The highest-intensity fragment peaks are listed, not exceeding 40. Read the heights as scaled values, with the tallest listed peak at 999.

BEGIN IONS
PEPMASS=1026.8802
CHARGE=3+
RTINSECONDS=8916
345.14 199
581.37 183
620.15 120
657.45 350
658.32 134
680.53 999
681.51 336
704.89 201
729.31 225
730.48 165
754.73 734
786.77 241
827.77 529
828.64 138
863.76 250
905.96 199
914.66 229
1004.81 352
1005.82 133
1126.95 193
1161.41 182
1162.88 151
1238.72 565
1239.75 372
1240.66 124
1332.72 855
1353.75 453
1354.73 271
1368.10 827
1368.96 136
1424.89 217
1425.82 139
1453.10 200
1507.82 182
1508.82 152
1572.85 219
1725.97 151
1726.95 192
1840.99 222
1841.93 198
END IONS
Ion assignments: y3 = 345.14, b2 = 581.37, y12(2+) = 620.15, y6 = 657.45, y6 iso1 = 658.32, b3 = 680.53, b3 iso1 = 681.51, b10(2+) = 754.73, y15(2+) = 786.77, y8 = 827.77, y8 iso1 = 828.64, b12(2+) = 863.76, y9 = 914.66, b6 = 1004.81, b6 iso1 = 1005.82, b17(2+) = 1126.95, y12 = 1238.72, y12 iso1 = 1239.75, y13 = 1353.75, y13 iso1 = 1354.73, b22(2+) = 1368.10, y14 = 1424.89, y14 iso1 = 1425.82, b24(2+) = 1453.10, b10 = 1507.82, b10 iso1 = 1508.82, b12 = 1725.97, b12 iso1 = 1726.95, b13 = 1840.99, b13 iso1 = 1841.93
Putative IDs:
* (+304.21)-IYVPQVC(+57.02)EDVFADPLNSAVQLAGLR | 0.99
Mods: a TMTpro tag on the N-terminus and carbamidomethylation on C7; Precursor mass error: +0.2 ppm; Explained intensity: 79%; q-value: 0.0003; Observed mass: 3077.619 Da

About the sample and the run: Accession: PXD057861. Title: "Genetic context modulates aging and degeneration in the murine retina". Sample from Mus musculus. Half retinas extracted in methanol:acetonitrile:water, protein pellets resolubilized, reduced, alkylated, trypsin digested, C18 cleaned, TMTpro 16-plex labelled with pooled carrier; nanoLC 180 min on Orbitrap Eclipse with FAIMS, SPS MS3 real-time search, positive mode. enzyme=trypsin. The instrument in this experiment was Orbitrap Eclipse; ions were fragmented by CID. Expect fragment mass errors of up to 0.5 m/z.